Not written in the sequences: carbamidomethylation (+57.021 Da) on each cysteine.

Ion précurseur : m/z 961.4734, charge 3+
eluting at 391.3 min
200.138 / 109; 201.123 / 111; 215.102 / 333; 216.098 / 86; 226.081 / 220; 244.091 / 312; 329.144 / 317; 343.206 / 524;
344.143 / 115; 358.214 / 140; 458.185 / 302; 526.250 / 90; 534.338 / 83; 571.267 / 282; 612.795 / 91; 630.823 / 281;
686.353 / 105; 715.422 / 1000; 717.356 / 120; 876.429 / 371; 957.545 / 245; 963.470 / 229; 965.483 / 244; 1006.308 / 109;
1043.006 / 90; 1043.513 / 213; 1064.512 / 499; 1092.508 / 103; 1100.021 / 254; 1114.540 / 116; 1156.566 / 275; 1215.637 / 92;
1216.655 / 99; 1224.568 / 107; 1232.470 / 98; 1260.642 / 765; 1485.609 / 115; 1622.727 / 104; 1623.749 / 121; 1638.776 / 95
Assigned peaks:
y3 +PAR 343.206
y6 +PFK 715.422
y6(2+) 358.214
y8 +EI 957.545
y17(2+) 1043.006
y18(2+) +N 1100.021
y19(2+) +L 1156.566
b2 +DV 215.102
b3 +E 344.143
b4 +N 458.185
b5 +I 571.267
y17(2+)+i 1043.513
Best hit: DVENILNWQDNQNQDVEIPFKPAR
Confidence in the match: highly likely, 90%
PTMs: none; Formula: C126H192N36O42; Calculated monoisotopic mass: 2881.3995 Da; Intensity explained: 42%; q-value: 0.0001

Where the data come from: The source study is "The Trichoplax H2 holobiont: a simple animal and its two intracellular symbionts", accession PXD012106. Origin (species): Trichoplax sp. H2. Recorded for this sample: material: whole animals. The digesting enzyme was trypsin. Spectra were recorded on Q Exactive using HCD fragmentation.